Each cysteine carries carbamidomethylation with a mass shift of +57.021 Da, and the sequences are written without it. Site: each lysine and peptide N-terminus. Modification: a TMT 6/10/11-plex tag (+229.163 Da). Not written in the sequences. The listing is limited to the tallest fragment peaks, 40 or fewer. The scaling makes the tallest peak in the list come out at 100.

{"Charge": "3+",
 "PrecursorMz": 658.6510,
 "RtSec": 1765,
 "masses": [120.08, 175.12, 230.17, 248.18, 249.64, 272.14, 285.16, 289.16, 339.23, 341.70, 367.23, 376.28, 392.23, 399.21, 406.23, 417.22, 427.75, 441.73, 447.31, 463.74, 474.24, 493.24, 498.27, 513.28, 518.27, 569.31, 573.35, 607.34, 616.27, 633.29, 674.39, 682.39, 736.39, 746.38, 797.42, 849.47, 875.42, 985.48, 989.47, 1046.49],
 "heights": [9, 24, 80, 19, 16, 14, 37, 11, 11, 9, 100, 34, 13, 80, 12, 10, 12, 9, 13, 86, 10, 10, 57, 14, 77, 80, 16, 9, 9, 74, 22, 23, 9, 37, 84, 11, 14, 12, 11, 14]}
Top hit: HMALDMGNEIDTQNR [secure]
Molecular formula: C77[13C]4H133N24[15N]O28S2; Precursor error: +0.7 ppm; Bonds covered: 14 of 14; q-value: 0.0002; Source protein: Synaptosomal-associated protein 25 (Snap25, P60881); Measured neutral mass: 1972.931 Da; Residues whose order the peaks leave open: none
Annotation:
b1: 367.23
b5: 797.42
b5^2: 399.21
b3: 569.31
cleaved tag: 230.17
y4: 518.27
y5: 633.29
b2: 498.27
y6: 746.38
b3^2: 285.16
y1: 175.12
b4: 682.39
b2^2: 249.64
y2-NH3: 272.14
y7: 875.42
y9: 1046.49
b7: 985.48
y8: 989.47
y2: 289.16
a1: 339.23
b7^2: 493.24
y3: 417.22
b4^2: 341.70
y5-NH3: 616.27
Likely also present: TLETHDVVIECAK (3+, m/z 658.36): y1 376.28, y2 447.31, b3 573.35, y3 607.34, b4 674.39, y4 736.39, y5 849.47

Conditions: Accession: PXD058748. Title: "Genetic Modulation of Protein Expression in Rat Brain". The sample derives from Rattus norvegicus. Recorded for this sample: material: whole brain. Cleavage enzyme: trypsin. Run on Orbitrap Fusion, fragmented with HCD.